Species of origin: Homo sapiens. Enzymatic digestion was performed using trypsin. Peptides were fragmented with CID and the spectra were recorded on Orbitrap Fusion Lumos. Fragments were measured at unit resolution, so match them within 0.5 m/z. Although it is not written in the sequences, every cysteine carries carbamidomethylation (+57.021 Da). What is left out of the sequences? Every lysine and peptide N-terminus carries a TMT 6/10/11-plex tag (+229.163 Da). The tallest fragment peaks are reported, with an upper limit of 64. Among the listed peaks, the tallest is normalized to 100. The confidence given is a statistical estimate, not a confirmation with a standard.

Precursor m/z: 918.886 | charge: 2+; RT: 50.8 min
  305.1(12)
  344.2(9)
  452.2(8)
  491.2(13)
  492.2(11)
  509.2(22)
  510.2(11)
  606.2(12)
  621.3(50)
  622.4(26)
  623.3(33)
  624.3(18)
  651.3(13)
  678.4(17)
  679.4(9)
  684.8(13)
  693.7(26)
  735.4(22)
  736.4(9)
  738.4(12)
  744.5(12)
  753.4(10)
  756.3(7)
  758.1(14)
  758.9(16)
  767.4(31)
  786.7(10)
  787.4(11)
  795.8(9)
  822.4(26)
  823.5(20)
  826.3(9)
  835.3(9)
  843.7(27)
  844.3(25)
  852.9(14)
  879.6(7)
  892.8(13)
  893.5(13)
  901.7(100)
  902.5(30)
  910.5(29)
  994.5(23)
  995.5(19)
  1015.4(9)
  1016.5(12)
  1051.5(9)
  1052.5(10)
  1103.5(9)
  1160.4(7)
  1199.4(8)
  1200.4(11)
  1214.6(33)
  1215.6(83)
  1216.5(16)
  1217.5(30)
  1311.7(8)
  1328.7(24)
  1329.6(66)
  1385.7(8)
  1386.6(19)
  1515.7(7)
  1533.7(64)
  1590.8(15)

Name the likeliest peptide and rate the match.
GGGGYGGSGDGYNGFGND
Est. probability: 0.99

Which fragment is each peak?
621.3 → b5+
1214.6 → b12+
623.3 → y6+
622.4 → b5+ isotope
822.4 → b8+
1328.7 → b13+
994.5 → b10+
509.2 → y5+
735.4 → b7+
624.3 → y6+ isotope
678.4 → b6+
491.2 → y5-H2O+
606.2 → y6-NH3+
305.1 → y3+
736.4 → b7+ isotope
344.2 → b2+
1051.5 → b11+
679.4 → b6+ isotope
1015.4 → y10+
826.3 → y8-NH3+
1199.4 → y13-NH3+
1311.7 → b13-NH3+
1385.7 → b14+
452.2 → y4+
879.6 → b9+
1515.7 → b15-NH3+

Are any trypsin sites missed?
None present.

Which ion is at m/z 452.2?
For m/z 452.2, the assignment is y4+: the last 4 residues (FGND), charge 1+.

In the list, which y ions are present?
y3, y4, y5, y6 and y10.

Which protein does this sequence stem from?
Heterogeneous nuclear ribonucleoprotein A1 (HNRNPA1, P09651), residues 233 to 250; number of other genes with the same peptide: 2.